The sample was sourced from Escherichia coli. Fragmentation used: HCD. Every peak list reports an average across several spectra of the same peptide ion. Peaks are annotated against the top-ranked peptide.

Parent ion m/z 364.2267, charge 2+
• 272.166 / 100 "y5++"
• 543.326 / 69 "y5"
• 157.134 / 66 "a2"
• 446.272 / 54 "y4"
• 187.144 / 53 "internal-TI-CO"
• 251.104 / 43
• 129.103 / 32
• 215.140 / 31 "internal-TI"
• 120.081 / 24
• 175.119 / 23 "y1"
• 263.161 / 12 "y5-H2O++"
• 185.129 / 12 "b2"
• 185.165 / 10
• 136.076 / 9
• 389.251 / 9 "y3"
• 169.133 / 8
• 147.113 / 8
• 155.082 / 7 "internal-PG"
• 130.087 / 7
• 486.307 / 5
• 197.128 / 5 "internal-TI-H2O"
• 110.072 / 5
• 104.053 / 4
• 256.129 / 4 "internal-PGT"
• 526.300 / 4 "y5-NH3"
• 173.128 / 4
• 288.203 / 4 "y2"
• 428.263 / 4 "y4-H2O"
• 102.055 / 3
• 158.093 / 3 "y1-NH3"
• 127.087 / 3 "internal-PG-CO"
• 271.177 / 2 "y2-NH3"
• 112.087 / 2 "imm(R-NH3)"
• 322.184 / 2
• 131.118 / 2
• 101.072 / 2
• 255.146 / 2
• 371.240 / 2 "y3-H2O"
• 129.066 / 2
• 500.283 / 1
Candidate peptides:
1. AIPGTIR | 99%
Calculated monoisotopic mass: 726.4388 Da
Explained intensity: 73%
Bond coverage: 5 of 6
Protein: D-3-phosphoglycerate dehydrogenase (serA, P0A9T0)
Residues: 399-405
Residues whose order the peaks leave open: A1-I2